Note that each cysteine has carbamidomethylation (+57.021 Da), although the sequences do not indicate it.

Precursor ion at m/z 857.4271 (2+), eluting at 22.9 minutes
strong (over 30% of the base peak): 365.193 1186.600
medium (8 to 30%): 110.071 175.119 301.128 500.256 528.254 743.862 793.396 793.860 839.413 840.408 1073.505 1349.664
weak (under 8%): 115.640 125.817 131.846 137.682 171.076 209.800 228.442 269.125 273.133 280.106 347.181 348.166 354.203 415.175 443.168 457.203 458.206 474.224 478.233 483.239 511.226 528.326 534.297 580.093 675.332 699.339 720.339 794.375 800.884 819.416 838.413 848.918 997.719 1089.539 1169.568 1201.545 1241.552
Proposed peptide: INHYPNGVVTVNCAR (confidence 99%)
Calculated monoisotopic mass: 1712.8417 Da; Mass error: -1.2 ppm; Measured neutral mass: 1712.840 Da; Specificity: one end was not made by the enzyme
Ions assigned:
ion	m/z
immonium H	110.071
y1	175.119
int PNG	269.125
int HY-CO	273.133
int HY	301.128
b3-H2O	347.181
b3-NH3	348.166
b3	365.193
b4-NH3	511.226
b4	528.254
y12(2+)	675.332
y6	720.339
y13(2+)	743.862
y14(2+)	800.884
y7	819.416
precursor-NH3(2+)	848.918
y10	1089.539
y11-NH3	1169.568
y11	1186.600
y12	1349.664

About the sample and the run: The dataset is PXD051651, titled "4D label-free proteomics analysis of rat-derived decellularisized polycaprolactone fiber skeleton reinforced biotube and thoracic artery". Sample source (organism): Rattus norvegicus. Conditions of this sample: material: decellularized polycaprolactone fiber reinforced biotube. Cleavage enzyme: trypsin. Measured on Orbitrap Fusion (HCD).